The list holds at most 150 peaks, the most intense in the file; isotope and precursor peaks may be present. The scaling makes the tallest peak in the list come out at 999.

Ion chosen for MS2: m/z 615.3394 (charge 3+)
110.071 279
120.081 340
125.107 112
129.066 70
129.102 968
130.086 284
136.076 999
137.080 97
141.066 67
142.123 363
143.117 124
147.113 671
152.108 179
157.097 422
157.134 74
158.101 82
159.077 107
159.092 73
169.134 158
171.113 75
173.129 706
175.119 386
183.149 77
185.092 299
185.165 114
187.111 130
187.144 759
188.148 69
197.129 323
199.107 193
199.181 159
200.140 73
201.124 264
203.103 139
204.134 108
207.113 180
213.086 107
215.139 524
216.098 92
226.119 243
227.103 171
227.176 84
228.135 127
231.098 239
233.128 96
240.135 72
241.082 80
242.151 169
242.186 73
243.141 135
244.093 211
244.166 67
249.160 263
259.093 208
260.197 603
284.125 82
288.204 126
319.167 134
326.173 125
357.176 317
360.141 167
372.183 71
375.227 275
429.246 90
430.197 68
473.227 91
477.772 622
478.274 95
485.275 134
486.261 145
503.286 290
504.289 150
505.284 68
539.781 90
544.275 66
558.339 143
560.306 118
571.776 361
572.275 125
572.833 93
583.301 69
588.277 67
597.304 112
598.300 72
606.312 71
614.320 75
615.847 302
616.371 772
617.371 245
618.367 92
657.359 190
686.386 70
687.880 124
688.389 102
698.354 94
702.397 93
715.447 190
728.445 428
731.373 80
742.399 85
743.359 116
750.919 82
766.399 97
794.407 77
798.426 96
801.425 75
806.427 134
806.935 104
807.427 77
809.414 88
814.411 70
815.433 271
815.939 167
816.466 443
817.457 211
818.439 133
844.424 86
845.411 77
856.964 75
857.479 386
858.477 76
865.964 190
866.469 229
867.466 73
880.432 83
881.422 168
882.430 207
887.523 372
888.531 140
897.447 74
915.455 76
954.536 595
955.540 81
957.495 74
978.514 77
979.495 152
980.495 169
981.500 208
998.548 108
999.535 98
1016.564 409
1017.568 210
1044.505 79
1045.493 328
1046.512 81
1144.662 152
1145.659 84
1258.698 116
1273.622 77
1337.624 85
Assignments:
129.102  y1-H2O
130.086  y1-NH3
147.113  y1
187.144  a2
188.148  a2 iso1
197.129  b2-H2O
215.139  b2
242.186  y2-H2O
243.141  y4-H2O++
260.197  y2
326.173  b3-H2O
357.176  ELN internal
360.141  TEE internal
375.227  y3
473.227  b4
485.275  y4-H2O
486.261  y4-NH3
503.286  y4
504.289  y4 iso1
572.833  y10++
606.312  b11-NH3++
742.399  y13-NH3++
750.919  y13++
806.427  y14-H2O++
806.935  y14-H2O++ iso1
815.433  y14++
815.939  y14++ iso1
856.964  y15-H2O++
865.964  y15++
866.469  y15++ iso1
887.523  y8
888.531  y8 iso1
957.495  b8
998.548  y9-H2O
999.535  y9-NH3
1016.564  y9
1017.568  y9 iso1
1144.662  y10
1145.659  y10 iso1
1258.698  y11
Proposed sequence: LTEELNKEATVIQDLK
Assignment confidence: 0.99
Close rivals: none
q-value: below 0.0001
Source protein: Early endosome antigen 1 (EEA1, Q15075)
Residues: 196-211
Precursor neutral mass: 1842.996 Da
Residues the ladder does not order: A9-I12

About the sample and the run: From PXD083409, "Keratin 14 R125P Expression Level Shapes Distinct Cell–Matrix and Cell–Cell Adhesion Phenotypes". In terms of species, the sample is from Homo sapiens. Sample conditions: material: integrin adhesion complexes from keratinocytes; time: 72 h culture; extract: DTBP-crosslinked integrin adhesion complex isolation, in-gel trypsin digestion. Proteins were cut into peptides with trypsin. Spectra from Q Exactive HF.